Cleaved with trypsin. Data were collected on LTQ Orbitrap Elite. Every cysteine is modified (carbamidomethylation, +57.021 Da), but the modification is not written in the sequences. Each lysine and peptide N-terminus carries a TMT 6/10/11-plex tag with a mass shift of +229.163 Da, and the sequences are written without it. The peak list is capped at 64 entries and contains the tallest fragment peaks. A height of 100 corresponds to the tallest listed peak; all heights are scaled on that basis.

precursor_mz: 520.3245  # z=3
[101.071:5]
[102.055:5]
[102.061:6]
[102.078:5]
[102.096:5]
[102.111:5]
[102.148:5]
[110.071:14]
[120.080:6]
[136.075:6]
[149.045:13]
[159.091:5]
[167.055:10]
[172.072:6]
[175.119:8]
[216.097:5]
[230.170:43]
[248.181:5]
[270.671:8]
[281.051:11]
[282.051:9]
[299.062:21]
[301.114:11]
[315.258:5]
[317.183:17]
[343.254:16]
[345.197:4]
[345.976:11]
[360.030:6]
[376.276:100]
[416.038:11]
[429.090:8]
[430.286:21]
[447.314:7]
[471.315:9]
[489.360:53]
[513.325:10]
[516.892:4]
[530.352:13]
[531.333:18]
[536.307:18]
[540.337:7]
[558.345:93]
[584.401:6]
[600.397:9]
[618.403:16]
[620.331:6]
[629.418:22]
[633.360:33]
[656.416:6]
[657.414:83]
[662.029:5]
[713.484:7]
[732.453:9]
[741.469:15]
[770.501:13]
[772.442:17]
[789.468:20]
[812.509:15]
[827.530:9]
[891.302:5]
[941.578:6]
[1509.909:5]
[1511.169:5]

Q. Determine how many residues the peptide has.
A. Peptide length = 10 residues.

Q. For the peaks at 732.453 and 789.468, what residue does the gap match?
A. Peak-to-peak difference 57.015; matches glycine (G), residue mass 57.021.

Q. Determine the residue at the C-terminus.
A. Lysine, i.e. K.

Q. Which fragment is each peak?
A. 376.28 y1 | 489.36 y2 | 618.40 y3 | 732.45 y4 | 789.47 y5 | 343.25 b1 | 430.29 b2 | 558.35 b3 | 657.41 b4 | 770.50 b5 | 600.40 y3-H2O | 772.44 y5-NH3 | 540.34 b3-H2O | 315.26 a1 | 530.35 a3 | 629.42 a4 | 172.07 internal-GN | 216.10 internal-SQ | 301.11 internal-GNE | 101.07 immonium Q | 102.06 immonium E | 230.17 intact tag

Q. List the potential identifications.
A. ISQVLGNEIK
Match confidence: 99%

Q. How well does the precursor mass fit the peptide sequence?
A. m/z (calc) = 520.3238; error = +1.3 ppm.

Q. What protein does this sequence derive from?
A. Tumor protein p53-inducible protein 11 (Tp53i11, B3DMA0), residues 44 to 53.

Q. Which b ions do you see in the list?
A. b1, b2, b3, b4 and b5.

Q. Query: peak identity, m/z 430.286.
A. At m/z 430.286 the ion is b2, which denotes the first 2 residues (IS), charge 1+.